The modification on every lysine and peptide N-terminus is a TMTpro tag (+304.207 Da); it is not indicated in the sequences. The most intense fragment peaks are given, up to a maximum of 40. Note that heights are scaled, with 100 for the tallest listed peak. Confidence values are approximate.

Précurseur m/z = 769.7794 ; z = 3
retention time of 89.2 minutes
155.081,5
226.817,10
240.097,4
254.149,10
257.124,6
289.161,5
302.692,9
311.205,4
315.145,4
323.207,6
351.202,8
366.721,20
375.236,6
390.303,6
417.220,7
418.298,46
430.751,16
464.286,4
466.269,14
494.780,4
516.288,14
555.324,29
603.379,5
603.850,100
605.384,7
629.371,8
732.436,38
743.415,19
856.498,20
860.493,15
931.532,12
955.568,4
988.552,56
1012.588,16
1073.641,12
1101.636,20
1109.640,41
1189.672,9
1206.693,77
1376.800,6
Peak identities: 289.161 [y3 +GGR] | 417.220 [y4 +Q] | 516.288 [y5 +V] | 629.371 [y6 +L] | 743.415 [y7 +N] | 856.498 [y8 +L] | 955.568 [y9 +V] | 1012.588 [y10 +G] | 1109.640 [y11 +P] | 555.324 [y11++] | 1206.693 [y12 +P] | 603.850 [y12++] | 1376.800 [y14 +GL] | 418.298 [b1 +L] | 732.436 [b3 +WQ] | 860.493 [b4 +Q] | 931.532 [b5 +A] | 988.552 [b6 +G] | 1101.636 [b7 +L] | 1189.672 [y12-NH3] | 390.303 [a1] | 1073.641 [a7] | 155.081 [PG internal] | 254.149 [PGV internal] | 257.124 [QQ internal] | 315.145 [WQ internal] | 351.202 [PPGV internal] | 464.286 [PPGVL internal]
Sequence: LWQQAGLPPGVLNLVQGGR
ID confidence: firm, 99%
Not ruled out: n/a
Theoretical neutral mass: 2306.3184 Da | Mass error: -0.9 ppm | Intensity explained: 85% | Bond coverage: 15 of 18 | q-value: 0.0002 | Neutral mass: 2306.316 Da

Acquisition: Proteins were digested with trypsin. Instrument of acquisition: Orbitrap Fusion Lumos.